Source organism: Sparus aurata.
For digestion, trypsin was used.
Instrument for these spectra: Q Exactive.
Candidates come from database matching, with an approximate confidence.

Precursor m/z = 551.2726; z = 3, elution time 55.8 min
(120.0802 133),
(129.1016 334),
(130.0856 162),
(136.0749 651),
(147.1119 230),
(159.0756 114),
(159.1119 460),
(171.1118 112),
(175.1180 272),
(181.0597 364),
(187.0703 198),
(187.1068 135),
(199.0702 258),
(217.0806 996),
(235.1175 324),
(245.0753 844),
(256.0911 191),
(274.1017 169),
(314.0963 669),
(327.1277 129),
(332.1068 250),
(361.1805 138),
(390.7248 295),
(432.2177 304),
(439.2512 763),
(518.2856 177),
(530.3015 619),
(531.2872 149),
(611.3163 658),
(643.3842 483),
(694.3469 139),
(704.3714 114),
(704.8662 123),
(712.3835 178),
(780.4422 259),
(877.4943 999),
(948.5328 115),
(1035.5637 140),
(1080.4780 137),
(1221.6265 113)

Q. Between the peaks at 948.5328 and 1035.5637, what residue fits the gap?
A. The step is 87.0309; serine (S) has residue mass 87.0320 and matches it.

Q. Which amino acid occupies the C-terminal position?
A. Arginine, written R.

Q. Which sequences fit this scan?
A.
1) DESVGESAPHIANIGR (0.99)

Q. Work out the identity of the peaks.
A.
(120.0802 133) none,
(129.1016 334) none,
(130.0856 162) none,
(136.0749 651) none,
(147.1119 230) none,
(159.0756 114) internal SA,
(159.1119 460) internal SV-CO,
(171.1118 112) internal IG,
(175.1180 272) y1,
(181.0597 364) none,
(187.0703 198) internal GE,
(187.1068 135) internal SV,
(199.0702 258) none,
(217.0806 996) a2,
(235.1175 324) internal PH,
(245.0753 844) b2,
(256.0911 191) internal GES-H2O,
(274.1017 169) internal GES,
(314.0963 669) b3-H2O,
(327.1277 129) none,
(332.1068 250) b3,
(361.1805 138) none,
(390.7248 295) y7++,
(432.2177 304) none,
(439.2512 763) y8++,
(518.2856 177) y10++,
(530.3015 619) y5,
(531.2872 149) none,
(611.3163 658) y12++,
(643.3842 483) y6,
(694.3469 139) none,
(704.3714 114) y14++,
(704.8662 123) none,
(712.3835 178) none,
(780.4422 259) y7,
(877.4943 999) y8,
(948.5328 115) y9,
(1035.5637 140) y10,
(1080.4780 137) none,
(1221.6265 113) y12

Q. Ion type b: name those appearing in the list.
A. b2 and b3.